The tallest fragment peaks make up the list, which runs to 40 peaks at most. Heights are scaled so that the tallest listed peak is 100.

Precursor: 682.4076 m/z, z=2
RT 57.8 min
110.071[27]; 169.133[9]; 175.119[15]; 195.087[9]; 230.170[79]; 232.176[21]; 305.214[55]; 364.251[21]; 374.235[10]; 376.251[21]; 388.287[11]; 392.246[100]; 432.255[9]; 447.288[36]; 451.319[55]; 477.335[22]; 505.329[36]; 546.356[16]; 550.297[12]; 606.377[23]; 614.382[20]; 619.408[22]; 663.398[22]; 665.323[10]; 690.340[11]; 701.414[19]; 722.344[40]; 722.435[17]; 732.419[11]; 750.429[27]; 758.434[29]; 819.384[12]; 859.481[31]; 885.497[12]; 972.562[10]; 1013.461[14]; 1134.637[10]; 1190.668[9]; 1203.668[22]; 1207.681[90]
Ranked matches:
1. (+304.21)-SITGSYK(+304.21) (very high)
Modifications: a TMTpro tag on the N-terminus and a TMTpro tag on K7
Mass error: +0.2 ppm
Explained intensity: 48%
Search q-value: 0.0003
Source protein: Lysine--tRNA ligase (Kars1, Q99MN1)
Residues: 362-368
Taxon: Mus musculus
Measured neutral mass: 1362.801 Da
Peak labels:
110.071[27] <?>; 169.133[9] <?>; 175.119[15] <?>; 195.087[9] <?>; 230.170[79] <?>; 232.176[21] <?>; 305.214[55] <tag ion>; 364.251[21] <a1>; 374.235[10] <?>; 376.251[21] <?>; 388.287[11] <?>; 392.246[100] <b1>; 432.255[9] <?>; 447.288[36] <?>; 451.319[55] <y1>; 477.335[22] <a2>; 505.329[36] <b2>; 546.356[16] <?>; 550.297[12] <?>; 606.377[23] <b3>; 614.382[20] <y2>; 619.408[22] <?>; 663.398[22] <b4>; 665.323[10] <?>; 690.340[11] <?>; 701.414[19] <y3>; 722.344[40] <?>; 722.435[17] <a5>; 732.419[11] <b5-H2O>; 750.429[27] <b5>; 758.434[29] <y4>; 819.384[12] <?>; 859.481[31] <y5>; 885.497[12] <?>; 972.562[10] <y6>; 1013.461[14] <?>; 1134.637[10] <?>; 1190.668[9] <?>; 1203.668[22] <?>; 1207.681[90] <?>

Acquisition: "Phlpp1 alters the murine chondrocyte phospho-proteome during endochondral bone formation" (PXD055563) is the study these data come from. The sample was obtained from Mus musculus. The sample: material: chondrocytes; extract: total protein (unenriched); fraction: 01. The protein sample was treated with trypsin for digestion. Instrument for these spectra: Orbitrap Fusion Lumos.